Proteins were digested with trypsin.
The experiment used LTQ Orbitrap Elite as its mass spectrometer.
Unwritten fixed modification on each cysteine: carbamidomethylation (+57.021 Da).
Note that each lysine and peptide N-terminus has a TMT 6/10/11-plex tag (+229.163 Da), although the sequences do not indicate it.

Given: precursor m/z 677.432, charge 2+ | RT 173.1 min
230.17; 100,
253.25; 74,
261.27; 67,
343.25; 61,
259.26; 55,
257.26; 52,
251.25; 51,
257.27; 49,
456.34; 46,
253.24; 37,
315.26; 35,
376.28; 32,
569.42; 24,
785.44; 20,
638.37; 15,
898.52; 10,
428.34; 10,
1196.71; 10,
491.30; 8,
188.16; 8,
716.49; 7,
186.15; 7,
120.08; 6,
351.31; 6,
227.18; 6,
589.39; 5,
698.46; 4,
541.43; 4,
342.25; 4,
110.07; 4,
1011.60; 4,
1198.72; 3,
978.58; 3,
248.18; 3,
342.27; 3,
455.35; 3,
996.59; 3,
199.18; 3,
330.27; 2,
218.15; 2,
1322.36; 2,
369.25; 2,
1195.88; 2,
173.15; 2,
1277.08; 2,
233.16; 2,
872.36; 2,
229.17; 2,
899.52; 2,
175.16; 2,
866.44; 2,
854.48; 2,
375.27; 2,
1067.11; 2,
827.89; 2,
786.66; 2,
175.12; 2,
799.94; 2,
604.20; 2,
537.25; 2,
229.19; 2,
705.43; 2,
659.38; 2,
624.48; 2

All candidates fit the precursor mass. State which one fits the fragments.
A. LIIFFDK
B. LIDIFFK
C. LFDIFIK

A
How many b and y ions does each candidate match? 10 for A, 6 for B and 4 for C.

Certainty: high
Peak assignments:
* 120.08 = immonium F
* 230.17 = tag ion
* 315.26 = a1
* 343.25 = b1
* 376.28 = y1
* 428.34 = a2
* 456.34 = b2
* 491.30 = y2
* 541.43 = a3
* 569.42 = b3
* 638.37 = y3
* 716.49 = b4
* 785.44 = y4
* 898.52 = y5
* 978.58 = b6